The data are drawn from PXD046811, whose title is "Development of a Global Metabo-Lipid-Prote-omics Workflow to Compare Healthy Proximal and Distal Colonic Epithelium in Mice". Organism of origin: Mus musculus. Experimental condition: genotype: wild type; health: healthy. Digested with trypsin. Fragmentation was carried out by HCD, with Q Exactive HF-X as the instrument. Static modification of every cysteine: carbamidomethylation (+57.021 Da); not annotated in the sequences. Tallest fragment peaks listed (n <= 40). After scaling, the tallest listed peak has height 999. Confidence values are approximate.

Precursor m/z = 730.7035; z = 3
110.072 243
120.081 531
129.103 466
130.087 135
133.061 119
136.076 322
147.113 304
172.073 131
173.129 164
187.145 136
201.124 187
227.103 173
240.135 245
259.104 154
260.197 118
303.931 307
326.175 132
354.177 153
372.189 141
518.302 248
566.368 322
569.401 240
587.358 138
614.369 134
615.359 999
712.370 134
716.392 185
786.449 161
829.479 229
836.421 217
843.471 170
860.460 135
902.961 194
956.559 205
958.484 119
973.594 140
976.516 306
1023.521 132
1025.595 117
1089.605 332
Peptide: GSLQFEDKWDFMHPIVLK, probable, 90%
Formula: C103H152N24O27S
Calculated monoisotopic mass: 2189.0979 Da
Error: -4.2 ppm
Intensity explained: 30%
Backbone bonds with an ion: 5 of 17
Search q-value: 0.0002
Taxon: Mus musculus
Order not shown by the fragments: G1-S2, L3-Q4, F5-H13, P14-V16
Matched peaks:
110.072,imm. H
120.081,imm. F
129.103,y1-H2O
130.087,y1-NH3
147.113,y1
240.135,b3-H2O
260.197,y2
569.401,y5
902.961,y14^2
958.484,y15-NH3^2
1023.521,y16^2
Probably co-isolated: GNSIIM[+15.9949]LEALERV [z=2] - b2 172.073, b3 259.104, b4 372.189, y6 716.392, y7 829.479, y8 976.516, y9 1089.605